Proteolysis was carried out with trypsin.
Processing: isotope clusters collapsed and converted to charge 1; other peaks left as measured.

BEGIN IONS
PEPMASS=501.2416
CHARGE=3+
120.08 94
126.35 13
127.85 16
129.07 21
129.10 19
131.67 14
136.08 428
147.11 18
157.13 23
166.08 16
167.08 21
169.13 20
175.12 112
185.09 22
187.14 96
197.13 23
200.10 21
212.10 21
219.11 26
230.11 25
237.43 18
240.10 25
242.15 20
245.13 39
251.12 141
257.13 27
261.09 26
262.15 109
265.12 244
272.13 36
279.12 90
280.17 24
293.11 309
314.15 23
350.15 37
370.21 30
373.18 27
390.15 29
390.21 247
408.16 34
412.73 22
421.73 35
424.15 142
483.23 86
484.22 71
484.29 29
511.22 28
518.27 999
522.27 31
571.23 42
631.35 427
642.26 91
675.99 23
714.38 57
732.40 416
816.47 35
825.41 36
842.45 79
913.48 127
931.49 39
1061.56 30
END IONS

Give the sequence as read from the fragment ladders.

Precursor record: m/z 501.2416 | charge 3+ | neutral mass 1500.703 Da.

y fragments, read from the C-terminus, starting with one water and one proton (19.018):
y1 175.12: +156.10 = R
y2 262.15: +87.03 = S
y3 390.21: +128.06 = Q
y4 518.27: +128.06 = Q
y5 631.35: +113.08 = L/I
y6 732.40: +101.05 = T
y8 931.49: +199.09 = maybe A + Q; order not shown
What remains between the final y ion and the whole peptide (MH+)? 570.22 = a gap of unknown composition

b-ion series, N-terminus onward, starting at 1.007 (a proton):
b2 293.11: +292.10 = maybe E + Y; order not shown
b3 424.15: +131.04 = M
b4 571.23: +147.08 = F
b5 642.26: +71.03 = A

Across the two ladders, b 642.26 to the complement of y 732.40: 128.06 = Q

So far the sequence reads <gap 292.10>MFAQTLQQSR, with masses in place of the unread parts. Each L may be isoleucine.

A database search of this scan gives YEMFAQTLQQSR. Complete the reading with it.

292.10 Da is YE, whose residues add up to 292.106.
Total: 1500.703 Da calculated, 1500.703 Da from the precursor.

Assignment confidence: 99%
Matched peaks: F immonium (120.08) | Y immonium (136.08) | y1 (175.12) | int AQ (200.10) | int QT-H2O (212.10) | int QT (230.11) | int LQ (242.15) | y2-NH3 (245.13) | int MF-CO (251.12) | int QQ (257.13) | int EM (261.09) | y2 (262.15) | a2 (265.12) | int MF (279.12) | b2 (293.11) | int MFA (350.15) | y3-NH3 (373.18) | y3 (390.21) | int EMF (408.16) | y7-H2O 2+ (421.73) | b3 (424.15) | y4 (518.27) | b4 (571.23) | y5 (631.35) | b5 (642.26) | y6 (732.40) | y7-H2O (842.45) | y8-H2O (913.48) | y8 (931.49)